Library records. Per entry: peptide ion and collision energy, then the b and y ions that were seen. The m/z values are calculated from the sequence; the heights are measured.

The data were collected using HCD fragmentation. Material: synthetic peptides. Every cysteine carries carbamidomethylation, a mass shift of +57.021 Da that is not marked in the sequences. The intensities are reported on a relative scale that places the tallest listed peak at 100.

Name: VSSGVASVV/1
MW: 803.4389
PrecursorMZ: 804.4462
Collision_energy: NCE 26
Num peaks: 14
187.108 10 b2
217.155 8 y2
274.140 2 b3
304.187 5 y3
331.161 72 b4
375.224 17 y4
430.230 82 b5
474.292 5 y5
501.267 100 b6
531.314 5 y6
588.299 73 b7
618.346 12 y7
687.367 70 b8
705.378 3 y8

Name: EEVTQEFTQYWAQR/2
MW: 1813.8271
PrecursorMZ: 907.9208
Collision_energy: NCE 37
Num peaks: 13
175.119 68 y1
259.092 88 b2
303.178 12 y2
358.161 11 b3
374.215 64 y3
560.294 47 y4
723.357 63 y5
851.416 47 y6
952.464 68 y7
1099.532 100 y8
1228.575 73 y9
1356.633 33 y10
1457.681 56 y11

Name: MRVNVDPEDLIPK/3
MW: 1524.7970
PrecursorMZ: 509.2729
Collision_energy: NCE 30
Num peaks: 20
147.113 8 y1
244.166 65 y2
251.134 8 b4++
288.149 11 b2
300.668 7 b5++
357.250 7 y3
358.181 17 b6++
387.217 6 b3
406.232 84 y7++
463.745 4 y8++
470.334 5 y4
501.260 94 b4
585.361 14 y5
600.329 53 b5
714.403 17 y6
715.356 100 b6
811.456 80 y7
926.483 6 y8
1056.478 6 b9
1169.562 4 b10

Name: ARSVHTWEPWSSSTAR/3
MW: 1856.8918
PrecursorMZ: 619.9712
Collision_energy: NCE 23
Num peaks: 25
175.119 2 y1
276.156 3 b5++
326.680 10 b6++
397.693 2 y7++
414.246 2 b4
419.720 17 b7++
434.236 2 y4
446.220 79 y8++
484.241 100 b8++
510.741 7 y9++
521.268 8 y5
532.767 12 b9++
551.305 9 b5
608.300 25 y6
625.807 9 b10++
652.353 7 b6
654.304 5 y11++
669.323 7 b11++
794.379 6 y7
815.884 2 y14++
838.432 9 b7
891.432 70 y8
967.474 34 b8
1020.474 15 y9
1206.554 3 y10

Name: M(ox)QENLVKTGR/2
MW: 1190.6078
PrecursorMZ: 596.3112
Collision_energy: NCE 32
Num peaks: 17
175.119 15 y1
232.140 27 y2
276.101 50 b2
333.188 62 y3
394.243 8 y7++
405.144 31 b3
458.764 15 y8++
461.283 81 y4
519.187 15 b4
522.793 12 y9++
560.352 73 y5
632.271 27 b5
673.436 35 y6
731.339 8 b6
787.478 77 y7
916.521 100 y8
1044.580 12 y9